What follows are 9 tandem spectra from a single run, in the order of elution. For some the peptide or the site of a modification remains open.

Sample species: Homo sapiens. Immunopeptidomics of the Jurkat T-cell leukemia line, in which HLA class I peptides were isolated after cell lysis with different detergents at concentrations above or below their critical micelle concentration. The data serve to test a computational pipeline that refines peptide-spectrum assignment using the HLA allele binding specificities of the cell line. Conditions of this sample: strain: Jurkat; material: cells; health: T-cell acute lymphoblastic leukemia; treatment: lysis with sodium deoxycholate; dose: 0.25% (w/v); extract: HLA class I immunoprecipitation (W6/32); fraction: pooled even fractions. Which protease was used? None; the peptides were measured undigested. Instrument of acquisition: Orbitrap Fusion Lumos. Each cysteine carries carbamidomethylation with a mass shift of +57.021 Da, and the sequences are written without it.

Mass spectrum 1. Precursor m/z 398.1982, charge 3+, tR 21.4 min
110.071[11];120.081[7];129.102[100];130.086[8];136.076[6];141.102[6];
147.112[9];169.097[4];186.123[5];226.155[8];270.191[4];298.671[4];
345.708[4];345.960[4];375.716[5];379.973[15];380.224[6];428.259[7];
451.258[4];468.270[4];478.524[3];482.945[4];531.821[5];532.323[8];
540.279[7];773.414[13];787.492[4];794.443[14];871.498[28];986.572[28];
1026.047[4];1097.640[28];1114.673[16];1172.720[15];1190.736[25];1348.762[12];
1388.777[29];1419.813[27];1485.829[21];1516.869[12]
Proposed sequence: no reliable match

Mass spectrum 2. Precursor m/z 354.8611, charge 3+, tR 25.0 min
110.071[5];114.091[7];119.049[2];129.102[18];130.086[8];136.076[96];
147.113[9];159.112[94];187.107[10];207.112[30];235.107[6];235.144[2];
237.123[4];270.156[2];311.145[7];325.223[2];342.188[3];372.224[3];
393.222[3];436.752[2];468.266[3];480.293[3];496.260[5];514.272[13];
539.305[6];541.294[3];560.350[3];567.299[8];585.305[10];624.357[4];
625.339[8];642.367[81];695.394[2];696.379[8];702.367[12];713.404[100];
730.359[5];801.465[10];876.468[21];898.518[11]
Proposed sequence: no confident match

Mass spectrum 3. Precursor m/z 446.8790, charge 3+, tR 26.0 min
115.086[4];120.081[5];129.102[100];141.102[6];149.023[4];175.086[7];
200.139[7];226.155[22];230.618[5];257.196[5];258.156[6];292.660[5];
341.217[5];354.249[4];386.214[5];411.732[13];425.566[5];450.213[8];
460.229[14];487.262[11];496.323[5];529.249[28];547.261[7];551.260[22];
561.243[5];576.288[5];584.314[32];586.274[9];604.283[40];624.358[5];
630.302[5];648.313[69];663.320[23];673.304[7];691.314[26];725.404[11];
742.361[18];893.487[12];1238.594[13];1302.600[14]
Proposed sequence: no reliable match

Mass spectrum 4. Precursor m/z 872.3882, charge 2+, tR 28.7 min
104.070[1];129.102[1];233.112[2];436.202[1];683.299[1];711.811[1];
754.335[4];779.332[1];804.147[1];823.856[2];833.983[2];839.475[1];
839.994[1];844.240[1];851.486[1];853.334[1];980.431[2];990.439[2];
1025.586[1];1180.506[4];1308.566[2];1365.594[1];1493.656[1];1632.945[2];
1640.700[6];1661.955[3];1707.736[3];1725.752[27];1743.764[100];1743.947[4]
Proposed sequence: not identified

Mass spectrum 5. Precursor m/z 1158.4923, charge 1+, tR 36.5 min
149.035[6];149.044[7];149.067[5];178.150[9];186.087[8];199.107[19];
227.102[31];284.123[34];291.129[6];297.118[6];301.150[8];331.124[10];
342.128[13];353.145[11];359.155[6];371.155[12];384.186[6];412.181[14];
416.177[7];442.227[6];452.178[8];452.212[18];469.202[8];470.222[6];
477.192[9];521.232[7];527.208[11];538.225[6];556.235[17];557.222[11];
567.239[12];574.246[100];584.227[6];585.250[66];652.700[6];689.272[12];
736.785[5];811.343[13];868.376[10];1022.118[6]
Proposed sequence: PEGSVDPEGQGS
How sure: 0.99
Modified residues: none | Error: +1.2 ppm | Cleavages seen: 8 of 11 | Order not shown by the fragments: P1-E2, Q10-S12
Fragment ions: 186.087 -> int. GQ, 199.107 -> a2, 227.102 -> b2, 284.123 -> b3, 291.129 -> y3, 342.128 -> int. DPE, 359.155 -> int. GSVD, 371.155 -> b4, 412.181 -> int. PEGQ, 442.227 -> a5, 469.202 -> int. PEGQG, 470.222 -> b5, 477.192 -> y5, 556.235 -> y6-H2O, 557.222 -> y6-NH3, 567.239 -> b6-H2O, 574.246 -> y6, 585.250 -> b6, 689.272 -> y7, 811.343 -> b8

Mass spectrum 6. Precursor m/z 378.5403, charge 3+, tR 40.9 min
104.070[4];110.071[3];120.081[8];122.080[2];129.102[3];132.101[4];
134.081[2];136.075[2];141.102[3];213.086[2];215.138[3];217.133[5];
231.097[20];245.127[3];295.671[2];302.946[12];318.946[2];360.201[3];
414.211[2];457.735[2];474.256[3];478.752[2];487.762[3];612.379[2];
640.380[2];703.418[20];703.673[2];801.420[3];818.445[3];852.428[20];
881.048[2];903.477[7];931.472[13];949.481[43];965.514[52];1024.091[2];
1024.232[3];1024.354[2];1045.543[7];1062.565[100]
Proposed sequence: APFDRRATSL
How sure: 0.95
Modified residues: none | Error: +0.1 ppm | Cleavages seen: 5 of 9 | Order not shown by the fragments: R5-S9
Fragment ions: 120.081 -> imm(F), 132.101 -> y1, 141.102 -> a2, 217.133 -> int. PF-CO, 245.127 -> int. PF, 474.256 -> y8-H2O(2+), 703.418 -> y6, 801.420 -> y7-NH3, 818.445 -> y7, 965.514 -> y8, 1045.543 -> y9-NH3, 1062.565 -> y9

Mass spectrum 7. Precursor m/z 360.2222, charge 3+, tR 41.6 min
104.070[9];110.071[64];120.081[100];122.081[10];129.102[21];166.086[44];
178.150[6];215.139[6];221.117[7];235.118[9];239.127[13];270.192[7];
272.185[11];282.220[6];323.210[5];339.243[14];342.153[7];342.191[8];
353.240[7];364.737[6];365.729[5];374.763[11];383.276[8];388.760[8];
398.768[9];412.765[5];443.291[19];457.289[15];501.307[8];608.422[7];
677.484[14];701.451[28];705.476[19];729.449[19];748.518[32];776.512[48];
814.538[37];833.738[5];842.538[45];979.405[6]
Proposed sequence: HPKRPLLAF
How sure: 0.80
Lower-ranked matches: other, probability 0.20
Fragment ions: 110.071 -> imm(H), 120.081 -> imm(F), 166.086 -> y1, 235.118 -> b2, 412.765 -> b7-H2O(2+), 457.289 -> b8(2+), 501.307 -> b4-H2O, 701.451 -> a6, 705.476 -> int. PKRPLL, 729.449 -> b6, 814.538 -> a7, 842.538 -> b7

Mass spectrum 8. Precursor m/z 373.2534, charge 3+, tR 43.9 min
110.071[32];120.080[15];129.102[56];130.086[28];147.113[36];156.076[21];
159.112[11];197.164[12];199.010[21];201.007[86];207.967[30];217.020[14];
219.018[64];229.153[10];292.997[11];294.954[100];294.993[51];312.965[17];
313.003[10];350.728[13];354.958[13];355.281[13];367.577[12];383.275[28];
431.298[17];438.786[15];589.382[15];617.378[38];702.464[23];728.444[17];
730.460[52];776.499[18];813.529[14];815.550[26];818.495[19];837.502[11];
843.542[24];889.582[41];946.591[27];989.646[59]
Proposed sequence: unidentified

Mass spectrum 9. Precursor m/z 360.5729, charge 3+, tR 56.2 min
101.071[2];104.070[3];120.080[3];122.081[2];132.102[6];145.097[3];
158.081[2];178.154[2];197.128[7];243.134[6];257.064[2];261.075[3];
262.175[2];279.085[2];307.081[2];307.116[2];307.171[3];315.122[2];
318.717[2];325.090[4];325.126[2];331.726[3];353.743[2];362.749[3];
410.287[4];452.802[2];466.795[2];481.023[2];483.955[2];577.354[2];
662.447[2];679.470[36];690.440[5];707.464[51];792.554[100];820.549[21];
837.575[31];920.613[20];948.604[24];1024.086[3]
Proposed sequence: LPRRLAIQL
How sure: 0.90
Modified residues: none | Error: -0.6 ppm | Cleavages seen: 5 of 8 | Order not shown by the fragments: L1-R4
Fragment ions: 101.071 -> imm(Q), 132.102 -> y1, 243.134 -> y2-NH3, 262.175 -> b4(2+), 318.717 -> b5(2+), 679.470 -> a6, 690.440 -> b6-NH3, 707.464 -> b6, 792.554 -> a7, 820.549 -> b7, 920.613 -> a8, 948.604 -> b8